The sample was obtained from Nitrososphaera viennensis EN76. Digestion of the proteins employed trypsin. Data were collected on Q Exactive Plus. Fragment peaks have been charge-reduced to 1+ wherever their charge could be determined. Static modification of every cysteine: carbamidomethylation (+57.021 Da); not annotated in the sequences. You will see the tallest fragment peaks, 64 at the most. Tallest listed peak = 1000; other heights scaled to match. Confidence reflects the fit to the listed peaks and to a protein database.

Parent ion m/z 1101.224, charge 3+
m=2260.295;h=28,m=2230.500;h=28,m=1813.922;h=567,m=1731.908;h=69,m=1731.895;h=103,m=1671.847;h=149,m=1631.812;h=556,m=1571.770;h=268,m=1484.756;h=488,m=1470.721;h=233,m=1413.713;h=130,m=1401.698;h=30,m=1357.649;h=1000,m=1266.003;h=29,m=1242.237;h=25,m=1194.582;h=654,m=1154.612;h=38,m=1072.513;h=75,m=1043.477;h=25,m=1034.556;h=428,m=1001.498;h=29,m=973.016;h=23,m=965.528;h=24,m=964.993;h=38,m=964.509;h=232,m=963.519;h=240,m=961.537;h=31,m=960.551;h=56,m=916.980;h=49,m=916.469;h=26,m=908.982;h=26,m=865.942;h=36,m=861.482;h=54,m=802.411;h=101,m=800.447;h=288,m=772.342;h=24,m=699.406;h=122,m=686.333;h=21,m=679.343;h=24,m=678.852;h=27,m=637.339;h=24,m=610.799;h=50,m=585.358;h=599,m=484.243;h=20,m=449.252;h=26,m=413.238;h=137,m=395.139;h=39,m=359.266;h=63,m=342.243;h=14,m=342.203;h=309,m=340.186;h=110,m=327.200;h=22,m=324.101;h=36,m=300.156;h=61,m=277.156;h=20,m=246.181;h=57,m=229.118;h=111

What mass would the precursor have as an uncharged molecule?
Taking the proton mass 1.00728 off the m/z and then multiplying by 3 gives 3300.650 Da.

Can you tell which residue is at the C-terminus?
Lysine, K.

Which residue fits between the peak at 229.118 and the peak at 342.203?
They sit 113.085 apart, and that matches leucine or isoleucine (L/I) (residue mass 113.084).

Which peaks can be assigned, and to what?
246.181 is y2 +VK, 359.266 is y3 +L, 585.358 is y5 +PE, 699.406 is y6 +N, 800.447 is y7 +T, 963.519 is y8 +Y, 1034.556 is y9 +A, 1194.582 is y10 +C, 1357.649 is y11 +Y, 1470.721 is y12 +L, 1571.770 is y13 +T, 229.118 is b2 +LD, 342.203 is b3 +L, 413.238 is b4 +A, 861.482 is b8, 960.551 is b9 +V, 1154.612 is b11 +GH, 678.852 is b13++ +SD, 1413.713 is b14 +G, 1484.756 is b15 +A, 1631.812 is b16 +F, 865.942 is b17++ +V, 916.469 is b18++ +T, 973.016 is b19++ +L, 342.243 is y3-NH3, 964.993 is y17-NH3++, 1813.922 is b18-H2O, 277.156 is int LY, 300.156 is int DLA, 324.101 is int YC, 340.186 is int PEL, 395.139 is int YCA, 449.252 is int PTHL

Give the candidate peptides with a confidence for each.
LDLAPTHLVGHSDGAFVTLYCAYTNPELVK [0.99]

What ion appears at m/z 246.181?
At m/z 246.181 the ion is y2, which denotes the last 2 residues (VK), charge 1+.